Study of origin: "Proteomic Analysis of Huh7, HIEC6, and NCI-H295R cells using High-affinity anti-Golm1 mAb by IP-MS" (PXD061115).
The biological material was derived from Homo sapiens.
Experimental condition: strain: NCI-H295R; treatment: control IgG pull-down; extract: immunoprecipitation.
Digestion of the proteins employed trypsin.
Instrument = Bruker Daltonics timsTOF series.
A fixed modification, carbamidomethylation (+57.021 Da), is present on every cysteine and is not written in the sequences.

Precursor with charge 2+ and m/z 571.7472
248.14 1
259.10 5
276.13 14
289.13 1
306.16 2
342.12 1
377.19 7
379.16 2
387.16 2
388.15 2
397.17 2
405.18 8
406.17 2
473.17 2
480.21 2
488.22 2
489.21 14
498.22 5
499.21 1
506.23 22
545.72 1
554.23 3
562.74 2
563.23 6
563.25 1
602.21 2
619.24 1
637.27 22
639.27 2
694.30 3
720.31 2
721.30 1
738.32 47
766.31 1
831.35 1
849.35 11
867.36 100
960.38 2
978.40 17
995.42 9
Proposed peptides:
  FQETMEAMR - very strong, 99%
Modified residues: none | Calculated monoisotopic mass: 1141.4896 Da | Error: -8.5 ppm | Intensity explained: 92% | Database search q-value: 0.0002 | Protein: Myosin-9 (MYH9, P35579) | Position in protein: 319-327 | Neutral mass: 1141.480 Da | Order taken from the database: M8-R9
Identified fragments:
248.14 1 a2
259.10 5 b2-NH3
276.13 14 b2
289.13 1 y2-NH3
306.16 2 y2
342.12 1 unassigned
377.19 7 y3
379.16 2 unassigned
387.16 2 b3-H2O
388.15 2 b3-NH3
397.17 2 unassigned
405.18 8 b3
406.17 2 unassigned
473.17 2 unassigned
480.21 2 unassigned
488.22 2 b4-H2O
489.21 14 y4-NH3
498.22 5 y8^2+
499.21 1 unassigned
506.23 22 b4
545.72 1 unassigned
554.23 3 unassigned
562.74 2 parent-H2O^2+
563.23 6 parent-NH3^2+
563.25 1 unassigned
602.21 2 unassigned
619.24 1 b5-H2O
637.27 22 b5
639.27 2 unassigned
694.30 3 unassigned
720.31 2 y6-H2O
721.30 1 y6-NH3
738.32 47 y6
766.31 1 b6
831.35 1 unassigned
849.35 11 y7-H2O
867.36 100 y7
960.38 2 unassigned
978.40 17 y8-NH3
995.42 9 y8